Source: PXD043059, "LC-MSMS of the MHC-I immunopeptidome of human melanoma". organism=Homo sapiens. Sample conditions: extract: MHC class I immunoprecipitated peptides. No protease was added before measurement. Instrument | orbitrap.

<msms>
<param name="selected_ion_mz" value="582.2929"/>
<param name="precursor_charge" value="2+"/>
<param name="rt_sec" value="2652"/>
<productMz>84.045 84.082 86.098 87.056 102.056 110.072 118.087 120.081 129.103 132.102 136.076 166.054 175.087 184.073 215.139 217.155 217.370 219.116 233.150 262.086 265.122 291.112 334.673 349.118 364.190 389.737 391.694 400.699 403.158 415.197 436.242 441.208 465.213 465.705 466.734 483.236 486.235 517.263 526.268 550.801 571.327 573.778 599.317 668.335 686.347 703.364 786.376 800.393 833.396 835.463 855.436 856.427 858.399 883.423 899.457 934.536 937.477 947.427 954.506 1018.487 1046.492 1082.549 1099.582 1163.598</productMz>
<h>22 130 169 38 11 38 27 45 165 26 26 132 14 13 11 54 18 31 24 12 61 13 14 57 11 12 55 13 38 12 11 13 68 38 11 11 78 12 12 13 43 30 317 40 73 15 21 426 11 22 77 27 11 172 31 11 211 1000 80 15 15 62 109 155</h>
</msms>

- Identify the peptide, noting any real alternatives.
  #1 REEAISNM[Oxidation]VV | almost certain

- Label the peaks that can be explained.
    84.045 immonium E-H2O
  86.098 immonium L/I
  87.056 immonium N
  102.056 immonium E
  118.087 y1
  217.155 y2
  262.086 int NM[Oxidation]
  334.673 b6-H2O 2+
  349.118 int SNM[Oxidation]
  364.190 y3
  391.694 b7-H2O 2+
  400.699 b7 2+
  415.197 b3
  465.213 b8-H2O 2+
  465.705 b8-NH3 2+
  486.235 b4
  573.778 p-NH3 2+
  599.317 b5
  668.335 b6-H2O
  686.347 b6
  800.393 b7
  883.423 b8-CH4SO
  947.427 b8
  1046.492 b9

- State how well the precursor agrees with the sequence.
  By calculation the m/z is 582.2899, which means an error of +5.2 ppm.

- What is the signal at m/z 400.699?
  m/z 400.699 is identified as b7 2+, representing the first 7 residues (REEAISN), charge 2+.

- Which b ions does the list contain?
  b3, b4, b5, b6, b7, b8 and b9.